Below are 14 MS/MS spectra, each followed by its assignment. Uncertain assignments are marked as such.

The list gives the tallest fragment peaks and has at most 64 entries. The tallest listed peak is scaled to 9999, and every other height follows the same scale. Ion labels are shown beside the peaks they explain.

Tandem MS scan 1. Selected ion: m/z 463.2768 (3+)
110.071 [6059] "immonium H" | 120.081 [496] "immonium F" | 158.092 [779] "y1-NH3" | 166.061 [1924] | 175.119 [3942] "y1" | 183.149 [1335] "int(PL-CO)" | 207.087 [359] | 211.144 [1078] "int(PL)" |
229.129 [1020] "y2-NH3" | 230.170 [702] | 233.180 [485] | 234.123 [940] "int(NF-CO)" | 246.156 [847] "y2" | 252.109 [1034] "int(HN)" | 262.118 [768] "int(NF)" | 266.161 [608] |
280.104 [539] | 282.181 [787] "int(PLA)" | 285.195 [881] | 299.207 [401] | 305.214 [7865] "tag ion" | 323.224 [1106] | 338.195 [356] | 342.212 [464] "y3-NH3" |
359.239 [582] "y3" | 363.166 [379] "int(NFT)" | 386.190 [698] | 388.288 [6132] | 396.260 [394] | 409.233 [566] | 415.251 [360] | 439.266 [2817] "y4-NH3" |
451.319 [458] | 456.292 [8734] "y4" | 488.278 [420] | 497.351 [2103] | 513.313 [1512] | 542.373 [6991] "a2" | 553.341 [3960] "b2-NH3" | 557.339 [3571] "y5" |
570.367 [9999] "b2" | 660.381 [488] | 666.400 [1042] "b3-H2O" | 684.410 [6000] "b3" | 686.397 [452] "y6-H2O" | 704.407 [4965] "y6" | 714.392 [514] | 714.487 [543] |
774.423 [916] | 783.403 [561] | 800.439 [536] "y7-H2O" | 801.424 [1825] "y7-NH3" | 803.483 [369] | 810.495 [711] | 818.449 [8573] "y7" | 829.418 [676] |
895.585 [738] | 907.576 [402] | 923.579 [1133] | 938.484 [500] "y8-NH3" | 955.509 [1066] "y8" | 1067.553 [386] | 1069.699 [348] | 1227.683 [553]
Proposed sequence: K(+304.21)HNFTPLAR 98%
Error: +2.1 ppm; Bond coverage: 8 of 8; Protein: 3-ketoacyl-CoA thiolase, mitochondrial (Acaa2, Q8BWT1)

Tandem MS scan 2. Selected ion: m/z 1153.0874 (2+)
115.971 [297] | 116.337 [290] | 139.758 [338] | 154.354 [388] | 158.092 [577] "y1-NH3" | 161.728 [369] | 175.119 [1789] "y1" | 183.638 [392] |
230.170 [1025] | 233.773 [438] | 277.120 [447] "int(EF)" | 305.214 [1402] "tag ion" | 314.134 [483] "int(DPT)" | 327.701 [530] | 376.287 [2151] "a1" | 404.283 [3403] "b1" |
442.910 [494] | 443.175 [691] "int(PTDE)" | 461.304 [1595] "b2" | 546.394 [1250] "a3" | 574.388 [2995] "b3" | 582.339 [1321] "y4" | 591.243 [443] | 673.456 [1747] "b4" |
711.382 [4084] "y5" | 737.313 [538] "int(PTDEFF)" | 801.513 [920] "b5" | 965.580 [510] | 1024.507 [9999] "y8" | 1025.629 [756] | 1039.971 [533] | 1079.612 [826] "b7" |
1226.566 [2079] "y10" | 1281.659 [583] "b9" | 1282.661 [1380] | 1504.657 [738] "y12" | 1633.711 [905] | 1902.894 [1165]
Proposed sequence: (+304.21)-VGLVQYN(+0.98)SDPTDEFFLR 99%
Error: +0.2 ppm; Bond coverage: 10 of 16; Protein: Collagen alpha-3(VI) chain (Col6a3, E9PWQ3)

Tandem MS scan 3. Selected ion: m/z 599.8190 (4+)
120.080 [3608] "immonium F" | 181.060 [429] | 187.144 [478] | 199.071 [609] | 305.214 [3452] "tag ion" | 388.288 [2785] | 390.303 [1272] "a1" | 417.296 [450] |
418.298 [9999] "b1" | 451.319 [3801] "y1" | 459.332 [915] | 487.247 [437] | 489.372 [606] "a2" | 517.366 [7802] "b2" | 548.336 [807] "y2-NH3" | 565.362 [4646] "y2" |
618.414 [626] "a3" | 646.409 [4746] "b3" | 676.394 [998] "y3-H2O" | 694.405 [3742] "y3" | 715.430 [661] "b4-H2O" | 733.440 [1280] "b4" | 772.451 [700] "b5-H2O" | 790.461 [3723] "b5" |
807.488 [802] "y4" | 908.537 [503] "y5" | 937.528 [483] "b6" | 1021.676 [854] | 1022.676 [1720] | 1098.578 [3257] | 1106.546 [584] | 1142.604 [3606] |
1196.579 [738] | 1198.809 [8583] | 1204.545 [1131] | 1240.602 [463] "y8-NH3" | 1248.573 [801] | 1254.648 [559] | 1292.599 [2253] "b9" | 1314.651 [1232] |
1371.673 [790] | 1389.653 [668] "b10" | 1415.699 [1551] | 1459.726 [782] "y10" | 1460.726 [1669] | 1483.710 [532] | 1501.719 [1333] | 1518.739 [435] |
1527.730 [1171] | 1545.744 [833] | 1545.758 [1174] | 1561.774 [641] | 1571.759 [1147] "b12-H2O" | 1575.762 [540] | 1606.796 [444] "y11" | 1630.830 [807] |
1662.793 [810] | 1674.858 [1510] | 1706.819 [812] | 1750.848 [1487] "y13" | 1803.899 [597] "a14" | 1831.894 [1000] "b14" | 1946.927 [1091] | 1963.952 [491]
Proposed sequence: (+304.21)-LVESGFTTDPVTIENK(+304.21) plus a calcium ion in place of two protons (+37.947 Da), site not determined 90%
Protein: Immunoglobulin heavy constant mu (Ighm, P01872)

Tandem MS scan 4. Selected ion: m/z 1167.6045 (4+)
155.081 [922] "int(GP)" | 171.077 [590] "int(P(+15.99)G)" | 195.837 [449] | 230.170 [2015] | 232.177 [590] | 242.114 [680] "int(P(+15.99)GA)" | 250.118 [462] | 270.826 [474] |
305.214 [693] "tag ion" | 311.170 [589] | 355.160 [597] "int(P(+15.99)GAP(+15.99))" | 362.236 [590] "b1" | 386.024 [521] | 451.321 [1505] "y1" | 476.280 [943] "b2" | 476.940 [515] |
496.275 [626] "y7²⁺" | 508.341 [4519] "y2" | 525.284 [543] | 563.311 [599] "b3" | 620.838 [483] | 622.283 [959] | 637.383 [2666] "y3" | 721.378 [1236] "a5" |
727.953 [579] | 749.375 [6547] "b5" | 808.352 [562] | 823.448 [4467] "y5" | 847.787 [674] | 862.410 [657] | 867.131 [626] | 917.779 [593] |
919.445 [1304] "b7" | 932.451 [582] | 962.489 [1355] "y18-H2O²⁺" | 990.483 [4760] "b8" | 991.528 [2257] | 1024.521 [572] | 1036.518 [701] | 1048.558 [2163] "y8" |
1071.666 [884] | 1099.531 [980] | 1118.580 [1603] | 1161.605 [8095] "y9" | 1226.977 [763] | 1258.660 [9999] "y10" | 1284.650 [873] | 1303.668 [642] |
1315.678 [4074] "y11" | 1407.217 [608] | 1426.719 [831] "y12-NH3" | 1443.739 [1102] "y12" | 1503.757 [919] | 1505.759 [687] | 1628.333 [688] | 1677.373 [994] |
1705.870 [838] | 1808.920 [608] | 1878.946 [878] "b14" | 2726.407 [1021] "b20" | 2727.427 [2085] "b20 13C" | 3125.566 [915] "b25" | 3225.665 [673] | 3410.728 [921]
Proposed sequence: (+304.21)-GNSGEP(+15.99)GAP(+15.99)GNK(+304.21)GDTGAK(+304.21)GEP(+15.99)GATGVQGPP(+15.99)GPAGEEGK(+304.21) 75%

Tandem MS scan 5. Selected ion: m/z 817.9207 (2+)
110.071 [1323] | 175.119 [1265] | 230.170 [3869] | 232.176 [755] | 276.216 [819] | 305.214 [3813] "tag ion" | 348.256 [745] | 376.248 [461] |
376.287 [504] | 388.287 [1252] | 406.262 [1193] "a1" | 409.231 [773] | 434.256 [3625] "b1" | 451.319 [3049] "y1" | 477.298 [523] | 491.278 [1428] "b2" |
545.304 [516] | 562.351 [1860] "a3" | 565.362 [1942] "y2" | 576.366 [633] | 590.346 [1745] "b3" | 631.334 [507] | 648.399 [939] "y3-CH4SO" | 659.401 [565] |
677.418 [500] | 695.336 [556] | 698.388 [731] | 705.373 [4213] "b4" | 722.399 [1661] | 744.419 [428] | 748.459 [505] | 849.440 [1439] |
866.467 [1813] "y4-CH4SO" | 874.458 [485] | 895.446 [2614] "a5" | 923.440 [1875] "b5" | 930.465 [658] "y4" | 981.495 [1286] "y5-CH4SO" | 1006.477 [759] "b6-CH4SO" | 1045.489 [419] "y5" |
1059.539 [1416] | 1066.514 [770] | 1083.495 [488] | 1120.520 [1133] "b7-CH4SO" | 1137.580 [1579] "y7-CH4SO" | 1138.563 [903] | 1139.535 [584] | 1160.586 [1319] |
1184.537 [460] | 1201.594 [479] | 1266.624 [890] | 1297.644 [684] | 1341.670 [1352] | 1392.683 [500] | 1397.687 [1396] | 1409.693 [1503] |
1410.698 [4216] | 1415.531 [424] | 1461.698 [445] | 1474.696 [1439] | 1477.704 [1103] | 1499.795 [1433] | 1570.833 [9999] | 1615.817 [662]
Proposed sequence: (+304.21)-EGVDW(+31.99)M(+15.99)NK(+304.21) 90%
Error: +0.1 ppm; Bond coverage: 7 of 7; Protein: NADH dehydrogenase [ubiquinone] flavoprotein 1, mitochondrial (Ndufv1, Q91YT0)

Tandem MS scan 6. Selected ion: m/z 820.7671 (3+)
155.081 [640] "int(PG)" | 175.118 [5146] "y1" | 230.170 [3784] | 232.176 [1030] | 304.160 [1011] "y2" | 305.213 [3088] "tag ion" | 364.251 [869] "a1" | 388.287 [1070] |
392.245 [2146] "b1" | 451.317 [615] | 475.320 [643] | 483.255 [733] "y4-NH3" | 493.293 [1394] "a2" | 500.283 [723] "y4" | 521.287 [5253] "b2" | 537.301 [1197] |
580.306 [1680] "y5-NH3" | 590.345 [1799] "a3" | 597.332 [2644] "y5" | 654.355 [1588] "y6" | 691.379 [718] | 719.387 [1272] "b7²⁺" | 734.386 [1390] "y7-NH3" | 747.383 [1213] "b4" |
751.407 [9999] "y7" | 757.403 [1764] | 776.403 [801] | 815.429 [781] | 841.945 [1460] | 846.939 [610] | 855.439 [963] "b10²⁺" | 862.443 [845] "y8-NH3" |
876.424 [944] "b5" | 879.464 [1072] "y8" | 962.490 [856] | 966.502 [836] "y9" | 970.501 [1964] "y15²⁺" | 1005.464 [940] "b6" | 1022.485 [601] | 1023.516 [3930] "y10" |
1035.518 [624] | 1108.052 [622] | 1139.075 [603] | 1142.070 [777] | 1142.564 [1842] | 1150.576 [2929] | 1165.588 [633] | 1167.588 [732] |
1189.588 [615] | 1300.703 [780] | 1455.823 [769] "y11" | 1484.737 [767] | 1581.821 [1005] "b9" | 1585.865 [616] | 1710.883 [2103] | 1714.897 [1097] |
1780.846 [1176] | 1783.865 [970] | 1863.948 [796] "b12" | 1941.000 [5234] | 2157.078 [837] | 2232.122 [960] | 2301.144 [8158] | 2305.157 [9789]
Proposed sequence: (+304.21)-SEPEEEK(+304.21)GSQPGPPVER 99%
Error: +0.2 ppm; Bond coverage: 14 of 16; Protein: Band 4.1-like protein 2 (Epb41l2, O70318)

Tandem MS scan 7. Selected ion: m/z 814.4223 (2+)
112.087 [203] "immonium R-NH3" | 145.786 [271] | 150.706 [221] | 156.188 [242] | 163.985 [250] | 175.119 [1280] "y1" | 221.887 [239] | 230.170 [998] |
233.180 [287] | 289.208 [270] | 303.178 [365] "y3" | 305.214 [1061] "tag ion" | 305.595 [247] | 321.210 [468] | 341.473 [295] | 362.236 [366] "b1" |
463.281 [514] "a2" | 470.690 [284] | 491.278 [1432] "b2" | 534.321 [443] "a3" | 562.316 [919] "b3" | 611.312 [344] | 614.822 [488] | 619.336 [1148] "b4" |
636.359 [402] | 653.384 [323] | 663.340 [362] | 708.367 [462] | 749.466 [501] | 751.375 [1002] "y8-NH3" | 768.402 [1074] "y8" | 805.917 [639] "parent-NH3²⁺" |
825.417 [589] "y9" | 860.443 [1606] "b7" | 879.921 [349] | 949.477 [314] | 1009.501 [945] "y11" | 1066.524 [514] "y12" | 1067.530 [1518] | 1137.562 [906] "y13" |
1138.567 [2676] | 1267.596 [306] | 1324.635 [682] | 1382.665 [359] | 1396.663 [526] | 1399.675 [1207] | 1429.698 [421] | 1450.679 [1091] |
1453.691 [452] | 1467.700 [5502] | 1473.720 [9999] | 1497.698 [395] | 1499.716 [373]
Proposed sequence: (+304.21)-GEAGPSGPP(+15.99)GPTGAR 65%

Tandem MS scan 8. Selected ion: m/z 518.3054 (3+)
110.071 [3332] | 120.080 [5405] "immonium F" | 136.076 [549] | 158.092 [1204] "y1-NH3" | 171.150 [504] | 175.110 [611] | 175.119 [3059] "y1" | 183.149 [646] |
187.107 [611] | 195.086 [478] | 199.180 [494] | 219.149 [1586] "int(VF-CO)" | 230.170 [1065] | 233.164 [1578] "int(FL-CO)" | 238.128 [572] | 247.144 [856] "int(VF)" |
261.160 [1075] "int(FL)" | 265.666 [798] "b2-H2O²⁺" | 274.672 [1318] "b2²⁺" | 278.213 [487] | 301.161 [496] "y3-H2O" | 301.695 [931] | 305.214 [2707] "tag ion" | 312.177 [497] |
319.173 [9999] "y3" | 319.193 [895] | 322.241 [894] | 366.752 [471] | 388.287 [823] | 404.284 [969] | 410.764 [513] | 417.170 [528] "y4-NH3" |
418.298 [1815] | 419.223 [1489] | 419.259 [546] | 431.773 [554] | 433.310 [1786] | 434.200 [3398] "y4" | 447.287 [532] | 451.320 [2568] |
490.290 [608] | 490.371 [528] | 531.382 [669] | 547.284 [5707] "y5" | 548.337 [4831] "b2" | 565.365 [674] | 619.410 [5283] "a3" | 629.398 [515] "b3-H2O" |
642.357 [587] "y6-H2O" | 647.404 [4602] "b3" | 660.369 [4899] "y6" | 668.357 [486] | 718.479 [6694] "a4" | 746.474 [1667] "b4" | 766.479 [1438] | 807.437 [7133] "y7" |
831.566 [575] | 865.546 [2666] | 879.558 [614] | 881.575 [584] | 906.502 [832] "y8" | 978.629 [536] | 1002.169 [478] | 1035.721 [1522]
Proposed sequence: K(+304.21)DVVFLIDGSR 90% / (+304.21)-KDVVFLIDGSR 10%
Positional isomers that this scan does not fully resolve.
Error: -0.1 ppm; Bond coverage: 8 of 10; Protein: Collagen alpha-3(VI) chain (Col6a3, E9PWQ3)

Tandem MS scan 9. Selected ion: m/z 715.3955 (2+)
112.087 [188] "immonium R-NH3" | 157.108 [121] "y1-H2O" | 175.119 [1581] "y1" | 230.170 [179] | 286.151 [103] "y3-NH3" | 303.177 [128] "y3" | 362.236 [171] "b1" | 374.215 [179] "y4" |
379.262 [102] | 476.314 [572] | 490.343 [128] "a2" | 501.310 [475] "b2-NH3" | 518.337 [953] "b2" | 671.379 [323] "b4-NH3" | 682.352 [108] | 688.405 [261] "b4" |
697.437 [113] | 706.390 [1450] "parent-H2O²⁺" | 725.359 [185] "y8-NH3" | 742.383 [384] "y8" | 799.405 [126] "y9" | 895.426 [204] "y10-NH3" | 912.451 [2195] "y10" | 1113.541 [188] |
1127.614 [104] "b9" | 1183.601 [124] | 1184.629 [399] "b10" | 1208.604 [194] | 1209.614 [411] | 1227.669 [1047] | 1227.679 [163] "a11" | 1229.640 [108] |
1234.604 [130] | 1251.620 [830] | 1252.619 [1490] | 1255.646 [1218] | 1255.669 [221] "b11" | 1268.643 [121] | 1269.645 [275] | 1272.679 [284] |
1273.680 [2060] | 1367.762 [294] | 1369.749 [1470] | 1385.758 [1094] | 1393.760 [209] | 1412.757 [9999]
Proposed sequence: (+304.21)-GRP(+15.99)GPP(+15.99)GTAGAR 70%

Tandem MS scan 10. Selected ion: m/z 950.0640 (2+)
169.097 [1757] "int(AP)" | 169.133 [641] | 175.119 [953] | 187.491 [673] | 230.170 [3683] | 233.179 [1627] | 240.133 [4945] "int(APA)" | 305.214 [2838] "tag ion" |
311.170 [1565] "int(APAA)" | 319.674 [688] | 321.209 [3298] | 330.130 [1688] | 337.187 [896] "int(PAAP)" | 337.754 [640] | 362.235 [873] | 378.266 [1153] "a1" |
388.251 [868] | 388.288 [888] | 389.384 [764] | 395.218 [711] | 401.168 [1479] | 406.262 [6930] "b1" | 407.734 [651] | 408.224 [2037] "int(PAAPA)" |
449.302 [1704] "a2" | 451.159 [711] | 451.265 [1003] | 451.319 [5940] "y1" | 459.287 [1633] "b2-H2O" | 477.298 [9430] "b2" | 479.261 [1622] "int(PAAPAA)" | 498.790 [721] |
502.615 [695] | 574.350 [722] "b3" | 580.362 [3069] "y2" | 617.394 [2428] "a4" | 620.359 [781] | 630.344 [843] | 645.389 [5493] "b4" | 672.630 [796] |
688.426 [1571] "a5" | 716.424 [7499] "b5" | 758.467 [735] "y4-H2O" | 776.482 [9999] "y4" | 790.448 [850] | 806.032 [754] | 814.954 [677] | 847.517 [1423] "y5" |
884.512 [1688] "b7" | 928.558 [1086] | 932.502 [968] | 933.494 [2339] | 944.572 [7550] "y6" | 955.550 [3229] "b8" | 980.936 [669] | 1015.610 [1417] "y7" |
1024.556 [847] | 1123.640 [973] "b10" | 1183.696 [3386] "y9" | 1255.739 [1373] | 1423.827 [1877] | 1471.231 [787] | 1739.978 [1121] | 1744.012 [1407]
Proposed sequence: (+304.21)-TAPAAPAAPAPVEK(+304.21) 99%
Error: +0.6 ppm; Bond coverage: 11 of 13; Protein: Histone H1.3 (H1-3, P43277)

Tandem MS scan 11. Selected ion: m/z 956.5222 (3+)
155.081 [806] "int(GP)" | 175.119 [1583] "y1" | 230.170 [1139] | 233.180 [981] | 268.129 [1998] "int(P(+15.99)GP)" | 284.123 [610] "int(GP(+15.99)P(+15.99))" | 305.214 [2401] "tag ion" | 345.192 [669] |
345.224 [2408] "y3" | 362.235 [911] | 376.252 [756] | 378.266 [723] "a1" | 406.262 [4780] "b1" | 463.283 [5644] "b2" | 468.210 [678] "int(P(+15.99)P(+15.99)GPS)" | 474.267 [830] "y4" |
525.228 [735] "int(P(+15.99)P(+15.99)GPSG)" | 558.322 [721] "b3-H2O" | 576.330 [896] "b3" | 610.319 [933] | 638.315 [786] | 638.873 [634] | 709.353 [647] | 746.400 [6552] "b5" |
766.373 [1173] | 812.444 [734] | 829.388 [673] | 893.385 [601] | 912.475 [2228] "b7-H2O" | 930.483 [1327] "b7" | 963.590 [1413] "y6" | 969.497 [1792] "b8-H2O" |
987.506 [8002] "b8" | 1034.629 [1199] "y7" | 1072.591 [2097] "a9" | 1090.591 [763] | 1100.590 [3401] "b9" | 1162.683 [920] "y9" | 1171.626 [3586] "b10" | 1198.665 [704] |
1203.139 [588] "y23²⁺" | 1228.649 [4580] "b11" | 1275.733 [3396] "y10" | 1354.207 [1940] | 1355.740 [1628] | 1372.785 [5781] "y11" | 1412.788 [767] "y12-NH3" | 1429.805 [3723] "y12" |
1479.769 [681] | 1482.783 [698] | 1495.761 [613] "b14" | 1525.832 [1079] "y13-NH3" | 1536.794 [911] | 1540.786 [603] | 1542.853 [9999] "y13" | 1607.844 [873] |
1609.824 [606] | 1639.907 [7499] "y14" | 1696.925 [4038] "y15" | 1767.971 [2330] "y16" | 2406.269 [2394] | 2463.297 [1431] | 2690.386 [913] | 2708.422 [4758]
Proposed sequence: (+304.21)-TGP(+15.99)P(+15.99)GPSGIAGPP(+15.99)GPP(+15.99)GAAGK(+304.21)EGIR 75%

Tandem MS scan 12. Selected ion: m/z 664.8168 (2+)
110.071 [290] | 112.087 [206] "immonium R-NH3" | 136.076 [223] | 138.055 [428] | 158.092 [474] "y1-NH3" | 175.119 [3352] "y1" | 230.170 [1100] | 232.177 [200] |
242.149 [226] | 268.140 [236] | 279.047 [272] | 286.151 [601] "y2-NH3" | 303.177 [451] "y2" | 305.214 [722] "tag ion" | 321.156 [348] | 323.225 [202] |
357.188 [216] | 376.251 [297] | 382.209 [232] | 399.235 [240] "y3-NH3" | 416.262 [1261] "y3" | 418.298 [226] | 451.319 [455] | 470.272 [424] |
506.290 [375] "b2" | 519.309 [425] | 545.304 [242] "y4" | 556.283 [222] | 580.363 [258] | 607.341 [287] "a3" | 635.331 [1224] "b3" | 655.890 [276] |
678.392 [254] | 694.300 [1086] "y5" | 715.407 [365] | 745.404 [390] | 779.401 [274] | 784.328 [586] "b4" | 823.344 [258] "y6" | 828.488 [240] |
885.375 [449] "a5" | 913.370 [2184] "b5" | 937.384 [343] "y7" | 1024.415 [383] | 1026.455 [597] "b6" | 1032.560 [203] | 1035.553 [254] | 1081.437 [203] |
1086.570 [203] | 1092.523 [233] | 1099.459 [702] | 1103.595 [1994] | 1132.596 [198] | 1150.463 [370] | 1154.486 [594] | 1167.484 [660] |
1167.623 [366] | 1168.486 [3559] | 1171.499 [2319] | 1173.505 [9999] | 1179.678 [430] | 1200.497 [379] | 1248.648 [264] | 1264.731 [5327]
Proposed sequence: [+304.2071]-SNEC[+45.9877]ELQR 90%
Protein: Agrin (Agrn, A2ASQ1)

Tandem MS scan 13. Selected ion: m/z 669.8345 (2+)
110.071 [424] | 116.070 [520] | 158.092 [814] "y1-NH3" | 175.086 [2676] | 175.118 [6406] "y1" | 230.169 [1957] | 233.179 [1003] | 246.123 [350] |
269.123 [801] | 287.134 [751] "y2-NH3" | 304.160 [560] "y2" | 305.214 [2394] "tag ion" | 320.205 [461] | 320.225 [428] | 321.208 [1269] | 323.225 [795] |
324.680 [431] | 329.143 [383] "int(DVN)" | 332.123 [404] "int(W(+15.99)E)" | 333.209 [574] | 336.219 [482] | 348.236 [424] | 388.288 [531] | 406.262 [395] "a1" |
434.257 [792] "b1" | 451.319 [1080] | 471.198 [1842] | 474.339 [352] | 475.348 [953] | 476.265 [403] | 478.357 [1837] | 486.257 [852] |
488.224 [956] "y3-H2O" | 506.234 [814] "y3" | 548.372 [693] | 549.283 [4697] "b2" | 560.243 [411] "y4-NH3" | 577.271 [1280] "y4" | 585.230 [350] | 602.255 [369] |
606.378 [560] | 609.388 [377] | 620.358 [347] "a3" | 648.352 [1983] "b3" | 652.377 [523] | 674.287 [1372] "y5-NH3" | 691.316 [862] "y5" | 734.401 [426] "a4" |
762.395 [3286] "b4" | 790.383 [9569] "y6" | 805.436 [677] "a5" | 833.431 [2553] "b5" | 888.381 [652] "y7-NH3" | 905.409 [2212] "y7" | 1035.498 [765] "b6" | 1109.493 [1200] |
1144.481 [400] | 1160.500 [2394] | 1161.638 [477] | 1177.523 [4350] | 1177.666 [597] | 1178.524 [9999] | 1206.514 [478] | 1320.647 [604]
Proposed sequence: (+304.21)-EDVNAW(+15.99)ER 90%
Error: +0.6 ppm; Bond coverage: 7 of 7; Protein: Alpha-aminoadipic semialdehyde synthase, mitochondrial (Aass, Q99K67)

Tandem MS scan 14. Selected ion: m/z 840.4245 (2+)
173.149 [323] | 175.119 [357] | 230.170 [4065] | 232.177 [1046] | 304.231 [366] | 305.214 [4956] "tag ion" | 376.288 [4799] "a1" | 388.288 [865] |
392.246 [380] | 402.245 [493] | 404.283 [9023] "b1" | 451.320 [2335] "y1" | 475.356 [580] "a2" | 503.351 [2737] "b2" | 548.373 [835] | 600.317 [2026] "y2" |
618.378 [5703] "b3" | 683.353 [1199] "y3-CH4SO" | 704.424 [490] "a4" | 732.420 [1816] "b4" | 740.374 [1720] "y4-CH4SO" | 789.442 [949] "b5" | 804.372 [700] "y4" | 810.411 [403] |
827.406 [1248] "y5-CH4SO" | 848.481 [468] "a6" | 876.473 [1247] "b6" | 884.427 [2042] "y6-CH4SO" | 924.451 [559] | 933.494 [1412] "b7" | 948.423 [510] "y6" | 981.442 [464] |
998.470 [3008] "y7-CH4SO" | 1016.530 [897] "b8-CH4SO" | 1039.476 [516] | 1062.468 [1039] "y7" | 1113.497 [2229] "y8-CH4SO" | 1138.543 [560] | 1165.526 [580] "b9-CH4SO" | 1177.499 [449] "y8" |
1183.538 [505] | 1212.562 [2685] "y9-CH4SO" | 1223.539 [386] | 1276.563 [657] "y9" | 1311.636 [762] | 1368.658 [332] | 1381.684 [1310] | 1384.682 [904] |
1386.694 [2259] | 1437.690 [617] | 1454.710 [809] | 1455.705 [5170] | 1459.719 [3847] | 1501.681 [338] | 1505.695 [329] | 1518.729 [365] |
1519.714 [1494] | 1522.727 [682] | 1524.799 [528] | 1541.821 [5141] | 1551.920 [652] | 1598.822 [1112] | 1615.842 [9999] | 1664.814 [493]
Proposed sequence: [+304.2071]-VVDNGSGM[+15.9949]C[+45.9877]K[+304.2071] 90%

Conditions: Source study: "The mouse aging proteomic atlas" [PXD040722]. organism=Mus musculus. Proteomic atlas of aging across eight mouse tissues (aorta, brain, heart, kidney, liver, lung, gastrocnemius muscle, abdominal skin) from male mice aged 6, 15, 24 and 30 months, with 4 biological replicates per age. Whole-tissue lysates and, for five tissues, a low-soluble protein-enriched fraction were analysed with TMT16plex labelling, so each multiplexed run combines all ages. Digest: trypsin. Analysis was carried out on Orbitrap Fusion Lumos.